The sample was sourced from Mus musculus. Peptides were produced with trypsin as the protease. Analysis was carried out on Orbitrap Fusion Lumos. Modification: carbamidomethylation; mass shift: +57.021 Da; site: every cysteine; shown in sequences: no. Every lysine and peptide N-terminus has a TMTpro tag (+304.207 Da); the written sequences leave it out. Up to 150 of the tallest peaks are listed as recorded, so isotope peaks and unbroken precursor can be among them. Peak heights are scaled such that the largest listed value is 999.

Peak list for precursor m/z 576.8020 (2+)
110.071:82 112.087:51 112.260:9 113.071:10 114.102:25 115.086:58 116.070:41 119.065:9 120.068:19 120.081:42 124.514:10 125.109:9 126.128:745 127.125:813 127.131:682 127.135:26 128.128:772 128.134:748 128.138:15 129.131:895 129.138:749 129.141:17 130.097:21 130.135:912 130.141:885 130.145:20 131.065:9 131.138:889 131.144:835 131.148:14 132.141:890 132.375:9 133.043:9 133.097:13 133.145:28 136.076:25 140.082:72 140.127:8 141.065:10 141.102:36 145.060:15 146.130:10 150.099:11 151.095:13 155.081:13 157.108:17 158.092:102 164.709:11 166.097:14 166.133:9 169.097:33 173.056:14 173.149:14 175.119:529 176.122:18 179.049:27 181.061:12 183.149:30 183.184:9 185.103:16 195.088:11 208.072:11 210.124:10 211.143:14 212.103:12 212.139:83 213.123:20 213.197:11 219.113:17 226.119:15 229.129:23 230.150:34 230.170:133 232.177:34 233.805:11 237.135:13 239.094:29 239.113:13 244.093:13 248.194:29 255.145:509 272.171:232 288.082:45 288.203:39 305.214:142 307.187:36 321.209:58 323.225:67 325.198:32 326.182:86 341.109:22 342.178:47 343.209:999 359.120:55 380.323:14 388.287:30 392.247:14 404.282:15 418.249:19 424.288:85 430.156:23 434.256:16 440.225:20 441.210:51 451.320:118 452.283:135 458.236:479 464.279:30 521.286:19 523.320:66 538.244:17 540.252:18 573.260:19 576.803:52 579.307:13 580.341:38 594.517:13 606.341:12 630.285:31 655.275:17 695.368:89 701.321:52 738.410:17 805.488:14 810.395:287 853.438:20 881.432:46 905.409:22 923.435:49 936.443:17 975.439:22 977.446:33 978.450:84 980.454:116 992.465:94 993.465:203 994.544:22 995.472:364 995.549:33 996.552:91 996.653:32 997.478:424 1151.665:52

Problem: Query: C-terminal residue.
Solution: Arginine, R.

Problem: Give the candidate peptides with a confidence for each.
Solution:
* FAGDDAPR (99%)

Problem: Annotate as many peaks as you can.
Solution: y_1 +R = 175.119 | y_2 +P = 272.171 | y_3 +A = 343.209 | y_4 +D = 458.236 | y_5 +D = 573.260 | y_6 +G = 630.285 | y_7 +A = 701.321 | b_1 +F = 452.283 | b_2 +A = 523.320 | b_3 +G = 580.341 | b_4 +D = 695.368 | b_5 +D = 810.395 | b_6 +A = 881.432 | y_1-18 = 157.108 | y_1-17 = 158.092 | y_2-17 = 255.145 | y_3-18 = 325.198 | y_3-17 = 326.182 | y_4-18 = 440.225 | y_4-17 = 441.210 | a_1 = 424.288 | a_6 = 853.438 | p^2+ = 576.803 | internal AP-28 = 141.102 | internal GD-28 = 145.060 | internal AP = 169.097 | internal GD = 173.056 | internal AGD = 244.093 | internal GDD = 288.082 | internal AGDD = 359.120 | R-17 immonium = 112.087 | F immonium = 120.081 | cleaved tag = 305.214 | reporter ion = 126.128 | reporter ion = 127.125 | reporter ion = 127.131 | reporter ion = 127.135 | reporter ion = 128.128 | reporter ion = 128.134 | reporter ion = 128.138 | reporter ion = 129.131 | reporter ion = 129.138 | reporter ion = 129.141 | reporter ion = 130.135 | reporter ion = 130.141 | reporter ion = 130.145 | reporter ion = 131.138 | reporter ion = 131.144 | reporter ion = 131.148 | reporter ion = 132.141 | reporter ion = 133.145 | y_1 iso1 = 176.122

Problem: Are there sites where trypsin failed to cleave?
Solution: There are none.

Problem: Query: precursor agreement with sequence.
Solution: theoretical_mz=576.8021; error=-0.1 ppm.